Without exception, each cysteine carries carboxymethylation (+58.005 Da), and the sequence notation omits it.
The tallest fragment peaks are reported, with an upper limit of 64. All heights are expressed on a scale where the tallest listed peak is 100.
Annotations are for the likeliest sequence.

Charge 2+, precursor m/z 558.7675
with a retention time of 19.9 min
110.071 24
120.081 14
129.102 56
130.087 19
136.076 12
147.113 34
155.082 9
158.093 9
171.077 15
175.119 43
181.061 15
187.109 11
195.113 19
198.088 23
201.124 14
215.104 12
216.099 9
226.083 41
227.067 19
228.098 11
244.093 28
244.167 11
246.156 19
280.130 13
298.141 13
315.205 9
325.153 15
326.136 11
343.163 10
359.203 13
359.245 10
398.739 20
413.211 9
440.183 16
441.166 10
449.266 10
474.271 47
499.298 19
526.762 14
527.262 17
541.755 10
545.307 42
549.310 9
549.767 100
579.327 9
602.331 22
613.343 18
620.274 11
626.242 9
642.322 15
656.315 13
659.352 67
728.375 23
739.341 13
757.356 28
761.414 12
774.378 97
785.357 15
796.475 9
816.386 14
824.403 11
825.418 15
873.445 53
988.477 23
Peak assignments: 158.093 -> y1-NH3; 175.119 -> y1; 187.109 -> internal DV-CO; 215.104 -> internal DV; 216.099 -> a2; 226.083 -> b2-H2O; 227.067 -> b2-NH3; 244.093 -> b2; 246.156 -> y2; 325.153 -> b3-H2O; 326.136 -> b3-NH3; 343.163 -> b3; 359.245 -> y3; 440.183 -> b4-H2O; 441.166 -> b4-NH3; 474.271 -> y4; 545.307 -> y5; 549.767 -> prec-H2O^2; 626.242 -> b6-NH3; 642.322 -> y6-NH3; 659.352 -> y6; 757.356 -> y7-NH3; 774.378 -> y7; 873.445 -> y8; 988.477 -> y9
Sequences that fit: {"QDVDNAS[Formyl]LAR": 0.90}
Mods: formylation on S7 | Elemental formula: C44H73N15O19 | Calculated monoisotopic mass: 1115.5207 Da | Error: -0.2 ppm | Share of listed intensity explained: 55% | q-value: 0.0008 | Precursor neutral mass: 1115.520 Da

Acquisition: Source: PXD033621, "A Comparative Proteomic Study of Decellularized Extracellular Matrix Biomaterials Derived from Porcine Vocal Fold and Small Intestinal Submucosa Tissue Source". Sample: Sus scrofa. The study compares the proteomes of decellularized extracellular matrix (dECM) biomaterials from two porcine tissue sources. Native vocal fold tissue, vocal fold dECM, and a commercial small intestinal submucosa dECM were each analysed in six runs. Peptides were generated by digestion with trypsin. Data were collected on Orbitrap Fusion.